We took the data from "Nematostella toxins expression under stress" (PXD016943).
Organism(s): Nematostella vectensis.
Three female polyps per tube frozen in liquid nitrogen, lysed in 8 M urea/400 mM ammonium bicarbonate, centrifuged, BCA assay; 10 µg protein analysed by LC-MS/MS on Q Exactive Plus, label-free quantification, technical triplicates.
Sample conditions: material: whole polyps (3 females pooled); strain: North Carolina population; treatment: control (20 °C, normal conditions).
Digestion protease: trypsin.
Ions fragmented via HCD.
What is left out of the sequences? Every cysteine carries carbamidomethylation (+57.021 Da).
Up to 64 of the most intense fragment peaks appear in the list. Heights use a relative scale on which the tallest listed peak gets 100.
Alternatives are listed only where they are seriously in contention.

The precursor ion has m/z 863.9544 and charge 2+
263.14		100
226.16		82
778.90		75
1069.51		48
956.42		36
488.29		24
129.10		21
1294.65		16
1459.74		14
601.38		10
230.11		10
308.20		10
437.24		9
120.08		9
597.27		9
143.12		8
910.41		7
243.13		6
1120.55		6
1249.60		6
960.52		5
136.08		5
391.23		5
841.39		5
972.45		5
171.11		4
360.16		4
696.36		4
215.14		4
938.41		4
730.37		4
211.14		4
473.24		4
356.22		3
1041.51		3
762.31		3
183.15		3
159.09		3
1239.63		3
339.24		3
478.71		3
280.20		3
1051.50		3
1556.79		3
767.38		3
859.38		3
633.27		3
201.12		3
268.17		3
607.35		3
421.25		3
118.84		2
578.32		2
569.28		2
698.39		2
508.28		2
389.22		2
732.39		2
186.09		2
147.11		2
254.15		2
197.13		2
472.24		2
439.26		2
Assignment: GLPPIECPFDIPKPF [very strong]
PTMs: only the fixed ones
Elemental formula: C83H123N17O21S
Mass error: +8.2 ppm
Share of listed intensity explained: 65%
Cleavages seen: 9 of 14
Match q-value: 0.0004
From protein: Hemerythrin-like protein (v1g220584, A7T0T1)
Organism: Nematostella vectensis
Observed mass: 1725.894 Da
Identified fragments: immonium F = 120.08, a2 = 143.12, b2 = 171.11, internal LP-CO = 183.15, internal LP = 211.14, internal IE-CO = 215.14, internal PK = 226.16, internal IE = 243.13, y2 = 263.14, b3 = 268.17, internal LPP = 308.20, internal IPK = 339.24, internal PFD = 360.16, y3 = 391.23, internal PPIE = 437.24, internal PFDI = 473.24, y4 = 488.29, internal PPIEC = 597.27, y5 = 601.38, b6 = 607.35, y6-H2O = 698.39, y12++ = 730.37, b7 = 767.38, y13++ = 778.90, y8 = 960.52, y9 = 1120.55, y10 = 1249.60, y12 = 1459.74, y13 = 1556.79